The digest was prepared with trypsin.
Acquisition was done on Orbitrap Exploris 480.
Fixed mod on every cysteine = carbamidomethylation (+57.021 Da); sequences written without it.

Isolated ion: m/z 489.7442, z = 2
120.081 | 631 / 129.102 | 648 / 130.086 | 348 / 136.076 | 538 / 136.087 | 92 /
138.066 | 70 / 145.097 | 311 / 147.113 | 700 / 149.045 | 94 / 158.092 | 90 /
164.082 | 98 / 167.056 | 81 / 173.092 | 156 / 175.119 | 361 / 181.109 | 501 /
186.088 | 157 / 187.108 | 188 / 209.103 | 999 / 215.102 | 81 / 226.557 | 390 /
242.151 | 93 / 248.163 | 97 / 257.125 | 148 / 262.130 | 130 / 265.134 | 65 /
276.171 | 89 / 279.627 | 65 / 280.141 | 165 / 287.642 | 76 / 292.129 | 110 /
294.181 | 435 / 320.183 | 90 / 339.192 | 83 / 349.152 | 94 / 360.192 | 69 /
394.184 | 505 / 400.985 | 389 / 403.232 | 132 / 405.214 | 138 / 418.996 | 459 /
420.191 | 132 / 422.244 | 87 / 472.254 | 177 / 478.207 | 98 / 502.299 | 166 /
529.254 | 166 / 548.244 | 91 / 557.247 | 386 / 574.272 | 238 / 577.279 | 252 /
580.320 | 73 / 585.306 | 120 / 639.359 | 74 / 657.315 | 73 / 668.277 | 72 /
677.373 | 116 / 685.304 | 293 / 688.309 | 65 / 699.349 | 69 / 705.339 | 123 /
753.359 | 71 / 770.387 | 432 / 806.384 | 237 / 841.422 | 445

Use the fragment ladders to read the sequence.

Precursor m/z = 489.7442, charge = 2+, neutral mass = 977.474 Da.

y series read C-terminus first; origin at water plus a proton (19.018):
y1 147.113: +128.095 = K
y2 294.181: +147.068 = F
y3 422.244: +128.063 = Q
y4 585.306: +163.062 = Y
y5 699.349: +114.043 = N
y6 770.387: +71.038 = A
y7 841.422: +71.035 = A
Difference between MH+ and the last y ion: 137.06 = H

b ladder (N-terminus first), start = proton (1.007):
b2 209.103: +208.096 = perhaps A + H (order unknown)
b3 280.141: +71.038 = A
b4 394.184: +114.043 = N
b5 557.247: +163.063 = Y
b6 685.304: +128.057 = Q
Subtracting water and the last b ion from MH+: 275.17 = perhaps F + K (order unknown)

Assigned peptide HAANYQFK, theoretical mass 977.472 Da.

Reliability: firm
Ions assigned: 120.08 immonium F, 129.10 y1-H2O, 130.09 y1-NH3, 136.08 immonium Y, 147.11 y1, 158.09 AN-CO internal, 181.11 a2, 186.09 AN internal, 209.10 b2, 257.13 AAN internal, 262.13 b3-H2O, 276.17 y2-H2O, 280.14 b3, 292.13 YQ internal, 294.18 y2, 349.15 ANY internal, 394.18 b4, 405.21 y3-NH3, 420.19 AANY internal, 422.24 y3, 529.25 a5, 557.25 b5, 585.31 y4, 657.32 a6, 668.28 b6-NH3, 685.30 b6, 699.35 y5, 753.36 y6-NH3, 770.39 y6, 841.42 y7